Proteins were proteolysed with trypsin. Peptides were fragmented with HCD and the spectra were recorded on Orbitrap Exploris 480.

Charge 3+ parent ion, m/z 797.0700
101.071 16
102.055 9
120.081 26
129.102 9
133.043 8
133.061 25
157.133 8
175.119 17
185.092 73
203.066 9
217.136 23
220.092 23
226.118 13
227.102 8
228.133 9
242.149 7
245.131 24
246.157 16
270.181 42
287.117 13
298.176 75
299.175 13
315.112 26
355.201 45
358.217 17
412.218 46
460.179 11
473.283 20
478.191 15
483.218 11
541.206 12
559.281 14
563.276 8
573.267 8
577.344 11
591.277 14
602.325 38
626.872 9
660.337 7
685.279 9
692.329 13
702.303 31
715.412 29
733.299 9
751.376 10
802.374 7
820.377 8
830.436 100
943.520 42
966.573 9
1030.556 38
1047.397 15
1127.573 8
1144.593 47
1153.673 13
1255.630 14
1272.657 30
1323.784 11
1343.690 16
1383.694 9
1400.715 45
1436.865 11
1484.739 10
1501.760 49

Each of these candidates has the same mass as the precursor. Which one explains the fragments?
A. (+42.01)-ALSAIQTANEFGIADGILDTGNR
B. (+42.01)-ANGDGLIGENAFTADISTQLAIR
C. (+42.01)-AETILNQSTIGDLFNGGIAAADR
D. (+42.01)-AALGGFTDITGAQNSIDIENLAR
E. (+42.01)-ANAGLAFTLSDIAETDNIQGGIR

D; (+42.01)-AALGGFTDITGAQNSIDIENLAR. The number of matched b and y ions is 2 for A, 1 for B, 1 for C, 20 for D and 1 for E.

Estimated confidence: 0.99
Explained peaks: {"101.071": "imm. Q", "102.055": "imm. E", "120.081": "imm. F", "175.119": "y1", "185.092": "b2", "228.133": "internal NL", "242.149": "internal ALG", "246.157": "y2", "270.181": "a3", "298.176": "b3", "355.201": "b4", "412.218": "b5", "473.283": "y4", "559.281": "b6", "602.325": "y5", "660.337": "b7", "715.412": "y6", "751.376": "y14 2+", "830.436": "y7", "943.520": "y8", "1030.556": "y9", "1127.573": "y10-NH3", "1144.593": "y10", "1255.630": "y11-NH3", "1272.657": "y11", "1343.690": "y12", "1383.694": "y13-NH3", "1400.715": "y13", "1484.739": "y14-NH3", "1501.760": "y14"}